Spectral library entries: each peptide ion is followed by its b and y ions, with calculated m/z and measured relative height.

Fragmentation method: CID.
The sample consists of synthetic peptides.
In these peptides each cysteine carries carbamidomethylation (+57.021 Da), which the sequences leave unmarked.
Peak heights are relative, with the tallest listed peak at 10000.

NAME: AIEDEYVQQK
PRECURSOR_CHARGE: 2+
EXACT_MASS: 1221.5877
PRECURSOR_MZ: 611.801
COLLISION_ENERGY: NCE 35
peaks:
1038.474:10000 [y8]; 403.230:6699 [y3]; 820.372:6401 [b7]; 909.431:6401 [y7]; 502.298:5801 [y4];
665.362:5801 [y5]; 519.741:4800 [y8^2+]; 721.304:3501 [b6]; 558.241:2900 [b5]; 794.404:2300 [y6];
948.431:1899 [b8]; 185.128:1700 [b2]; 1076.490:1500 [b9]; 314.171:1400 [b3]; 275.171:1300 [y2];
576.283:1300 [y9^2+]; 429.198:1200 [b4]; 455.219:300 [y7^2+]
END

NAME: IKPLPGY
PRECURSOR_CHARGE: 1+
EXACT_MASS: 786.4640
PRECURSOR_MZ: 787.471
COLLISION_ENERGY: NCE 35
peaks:
336.155:10000 [y3]; 546.292:7100 [y5]; 452.323:1100 [b4]; 339.239:700 [b3]; 606.397:700 [b6];
674.387:600 [y6]; 449.239:400 [y4]; 239.103:100 [y2]
END

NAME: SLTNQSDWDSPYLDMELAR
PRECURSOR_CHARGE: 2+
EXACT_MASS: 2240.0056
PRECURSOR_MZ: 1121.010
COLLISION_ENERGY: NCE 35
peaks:
1107.550:10000 [y9]; 1194.582:9863 [y10]; 1309.609:5674 [y11]; 1495.689:3918 [y12]; 734.350:3784 [y6];
1047.438:3379 [b9]; 847.434:3242 [y7]; 1697.748:2837 [y14]; 1610.716:2568 [y13]; 1020.952:2297 [y17^2+];
619.323:2162 [y5]; 1507.670:2028 [b13]; 1394.586:1216 [b12]; 913.407:1081 [y15^2+]; 932.411:1081 [b8];
970.428:1081 [y16^2+]; 1622.697:1081 [b14]; 1882.780:1081 [b16]; 1995.864:1081 [b17]; 488.283:946 [y4];
746.332:946 [b7]; 1010.498:946 [y8]; 1077.494:946 [y18^2+]; 1134.470:946 [b10]; 655.308:811 [y11^2+];
544.273:676 [b5]; 1753.737:540 [b15]; 597.795:405 [y10^2+]; 631.305:405 [b6]; 1231.523:405 [b11];
1825.806:405 [y15]; 359.240:270 [y3]; 554.279:270 [y9^2+]; 748.348:270 [y12^2+]; 805.861:135 [y13^2+]
END

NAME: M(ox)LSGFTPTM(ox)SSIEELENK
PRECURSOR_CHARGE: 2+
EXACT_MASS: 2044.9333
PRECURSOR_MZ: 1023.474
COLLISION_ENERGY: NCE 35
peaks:
1393.651:10000 [y12]; 1494.699:3501 [y13]; 893.414:1700 [y16^2+]; 653.296:1300 [b6]; 1048.516:1000 [y9];
1698.789:1000 [y15]; 761.368:900 [y6]; 1785.792:700 [b16]; 503.282:600 [y4]; 632.325:600 [y5];
697.329:600 [y12^2+]; 961.484:600 [y8]; 552.249:500 [b5]; 747.853:500 [y13^2+]; 1285.580:500 [b12];
1543.666:500 [b14]; 874.452:400 [y7]; 1195.551:400 [y10]; 1641.768:400 [y14]; 1656.750:400 [b15];
524.761:300 [y9^2+]; 849.898:300 [y15^2+]; 998.432:300 [b9]; 1296.599:300 [y11]; 1414.623:300 [b13];
348.159:200 [b3]; 390.198:200 [y3]; 1899.835:200 [b17]; 405.180:100 [b4]; 821.387:100 [y14^2+];
1085.464:100 [b10]
END

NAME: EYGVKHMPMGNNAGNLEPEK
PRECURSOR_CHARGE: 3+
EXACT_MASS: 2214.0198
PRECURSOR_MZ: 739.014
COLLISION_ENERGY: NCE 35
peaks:
685.822:10000 [y13^2+]; 786.399:6899 [y7]; 373.208:6401 [y3]; 921.917:5801 [b17^2+]; 857.436:5000 [y8];
961.964:3201 [y18^2+]; 845.397:2500 [b7]; 883.919:2500 [y16^2+]; 715.321:2100 [b13^2+]; 971.479:2000 [y9];
1034.964:1801 [b19^2+]; 729.378:1700 [y6]; 1142.544:1700 [y11]; 751.342:1500 [y14^2+]; 615.335:1400 [y5];
679.803:1100 [b12^2+]; 502.251:900 [y4]; 714.357:700 [b6]; 819.872:700 [y15^2+]; 1085.522:700 [y10];
622.781:600 [b11^2+]; 800.853:500 [b15^2+]; 577.298:400 [b5]; 1043.496:400 [y19^2+]; 1370.637:400 [y13];
276.155:300 [y2]; 449.203:300 [b4]; 565.760:300 [b10^2+]; 637.296:300 [y12^2+]; 933.453:300 [y17^2+];
1273.584:300 [y12]; 486.243:200 [y9^2+]; 537.249:200 [b9^2+]; 543.265:200 [y10^2+]; 571.775:200 [y11^2+];
1073.491:200 [b9]; 1130.512:200 [b10]; 293.113:100 [b2]; 350.135:100 [b3]; 357.682:100 [b6^2+];
743.832:100 [b14^2+]; 970.443:100 [b18^2+]
END

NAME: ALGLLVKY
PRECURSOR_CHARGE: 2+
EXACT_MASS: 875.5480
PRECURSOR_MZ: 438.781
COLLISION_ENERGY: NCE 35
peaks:
692.434:10000 [y6]; 695.481:9702 [b7]; 182.081:5898 [y1]; 522.329:5098 [y4]; 567.386:5098 [b6];
409.245:3601 [y3]; 355.234:2900 [b4]; 468.318:2900 [b5]; 185.128:2800 [b2]; 310.176:2700 [y2];
348.244:1400 [b7^2+]; 242.150:1000 [b3]; 635.413:600 [y5]; 403.263:300 [y7^2+]; 346.721:200 [y6^2+];
805.518:100 [y7]
END

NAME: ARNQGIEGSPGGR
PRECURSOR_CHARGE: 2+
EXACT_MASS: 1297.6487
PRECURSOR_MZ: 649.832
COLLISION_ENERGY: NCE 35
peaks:
640.353:10000 [b6]; 530.268:5698 [y6]; 769.395:4099 [b7]; 913.449:2300 [b9]; 829.416:2100 [y9];
386.215:1899 [y4]; 1071.518:1801 [y11]; 659.311:1400 [y7]; 1124.544:1000 [b12]; 527.268:700 [b5];
228.146:600 [b2]; 342.188:600 [b3]; 772.395:500 [y8]; 957.475:500 [y10]; 470.247:400 [b4];
473.247:400 [y5]; 614.313:400 [y12^2+]; 826.417:400 [b8]; 479.241:200 [y10^2+]; 536.263:200 [y11^2+];
562.776:200 [b12^2+]; 1067.523:200 [b11]; 457.228:100 [b9^2+]; 505.754:100 [b10^2+]
END

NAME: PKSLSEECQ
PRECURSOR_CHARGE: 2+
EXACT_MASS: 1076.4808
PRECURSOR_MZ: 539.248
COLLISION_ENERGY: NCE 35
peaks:
931.419:10000 [b8]; 771.388:6299 [b7]; 642.346:5601 [b6]; 307.107:5200 [y2]; 652.224:4500 [y5];
513.303:4199 [b5]; 426.271:3999 [b4]; 466.213:3799 [b8^2+]; 852.340:3401 [y7]; 226.155:2300 [b2];
436.150:1899 [y3]; 490.721:1801 [y8^2+]; 980.435:1000 [y8]; 765.308:700 [y6]; 313.187:600 [b3];
565.192:600 [y4]; 386.198:300 [b7^2+]
END

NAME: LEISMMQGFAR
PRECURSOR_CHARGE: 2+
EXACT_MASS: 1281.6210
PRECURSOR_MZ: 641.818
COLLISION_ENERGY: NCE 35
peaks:
927.418:10000 [y8]; 709.345:8101 [y6]; 520.754:7202 [y9^2+]; 1040.502:7002 [y9]; 450.246:5801 [y4];
243.134:4500 [b2]; 578.305:4299 [y5]; 840.385:3799 [y7]; 574.291:2400 [b5]; 833.390:2400 [b7];
443.250:2200 [b4]; 356.218:1700 [b3]; 246.156:1400 [y2]; 705.331:1400 [b6]; 1037.479:1400 [b9];
393.224:1300 [y3]; 1108.517:1100 [b10]; 890.411:800 [b8]; 420.696:700 [y7^2+]; 585.276:700 [y10^2+];
464.212:200 [y8^2+]; 355.176:100 [y6^2+]
END

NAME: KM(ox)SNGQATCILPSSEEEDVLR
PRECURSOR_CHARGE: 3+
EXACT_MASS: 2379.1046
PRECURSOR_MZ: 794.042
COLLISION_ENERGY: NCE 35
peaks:
1160.543:10000 [y10]; 580.775:4299 [y10^2+]; 610.792:3899 [b11^2+]; 1220.576:2800 [b11]; 637.317:1801 [y11^2+];
554.250:1000 [b10^2+]; 1273.627:800 [y11]; 1046.962:700 [b19^2+]; 1107.492:700 [b10]; 760.384:600 [y6];
976.458:600 [y8]; 1103.504:600 [b20^2+]; 889.426:500 [y7]; 1063.490:500 [y9]; 693.859:400 [y12^2+];
488.733:300 [y8^2+]; 631.341:300 [y5]; 659.318:300 [b12^2+]; 662.293:300 [b6]; 733.330:300 [b7];
746.350:300 [b14^2+]; 773.875:300 [y13^2+]; 875.393:300 [b16^2+]; 939.914:300 [b17^2+]; 288.203:200 [y2];
387.271:200 [y3]; 502.298:200 [y4]; 532.249:200 [y9^2+]; 534.234:200 [b5]; 702.834:200 [b13^2+];
824.398:200 [y14^2+]; 834.377:200 [b8]; 994.408:200 [b9]; 997.427:200 [b18^2+]; 497.708:100 [b9^2+];
810.871:100 [b15^2+]; 1386.711:100 [y12]
END